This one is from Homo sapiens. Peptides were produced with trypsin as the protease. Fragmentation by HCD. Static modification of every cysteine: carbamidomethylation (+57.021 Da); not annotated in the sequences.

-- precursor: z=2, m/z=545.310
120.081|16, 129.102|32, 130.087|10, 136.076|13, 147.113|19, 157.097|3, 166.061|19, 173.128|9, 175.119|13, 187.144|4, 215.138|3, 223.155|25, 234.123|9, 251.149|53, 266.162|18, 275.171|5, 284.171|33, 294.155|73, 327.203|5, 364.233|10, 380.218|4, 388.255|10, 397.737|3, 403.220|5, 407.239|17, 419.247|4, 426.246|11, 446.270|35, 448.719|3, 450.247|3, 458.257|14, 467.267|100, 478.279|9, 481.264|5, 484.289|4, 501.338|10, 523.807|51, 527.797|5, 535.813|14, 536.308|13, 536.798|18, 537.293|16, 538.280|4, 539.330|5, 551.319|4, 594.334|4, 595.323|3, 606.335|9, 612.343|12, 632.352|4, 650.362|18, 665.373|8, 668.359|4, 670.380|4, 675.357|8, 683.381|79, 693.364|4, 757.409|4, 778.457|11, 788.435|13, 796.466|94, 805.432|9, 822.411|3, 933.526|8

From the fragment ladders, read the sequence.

From precursor m/z 545.310 and charge 2+, the neutral mass comes to 1088.605 Da.

We read the y series from the C-terminus, starting from water plus a proton (19.018):
y1 147.113: +128.095 = K
y2 284.171: +137.058 = H
y4 484.289: +200.118 = maybe L/I + S, or T + V; order not shown
y5 612.343: +128.054 = Q
y6 683.381: +71.038 = A
y7 796.466: +113.085 = L/I
y8 933.526: +137.060 = H
How far from the last y ion to MH+? 156.09 = maybe R, or G + V; order not shown

Reading the b ions from the N-terminus, with a proton (1.007) as the start:
b(n) 157.097: +156.090 = maybe R, or G + V; order not shown
b(n) 294.155: +137.058 = H
b(n) 407.239: +113.084 = L/I
b(n) 478.279: +71.040 = A
b(n) 606.335: +128.056 = Q
b(n) 693.364: +87.029 = S
MH+ - H2O - last b ion: 378.24 = a gap, left open

The complement of y 284.171 lies 113.08 from b 693.364: L/I

That gives <156.090>HLAQSLHK; these steps do not settle the rest. I and L are not distinguished.

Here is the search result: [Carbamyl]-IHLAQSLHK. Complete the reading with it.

Gap 156.090 -> [Carbamyl]-I (156.090)
Whole peptide: calculated 1088.609 Da, measured 1088.605.

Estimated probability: 99%
Ions assigned:
147.113 y1
284.171 y2
484.289 y4
612.343 y5
683.381 y6
796.466 y7
933.526 y8
467.267 y8^2+
157.097 b1
294.155 b2
407.239 b3
478.279 b4
606.335 b5
693.364 b6
130.087 y1-NH3
594.334 y5-H2O
595.323 y5-NH3
665.373 y6-H2O
778.457 y7-H2O
458.257 y8-H2O^2+
675.357 b6-H2O
788.435 b7-H2O
129.102 a1
266.162 a2
536.308 precursor-H2O^2+
536.798 precursor-NH3^2+
223.155 int(HL-CO)
251.149 int(HL)
450.247 int(HLAQ)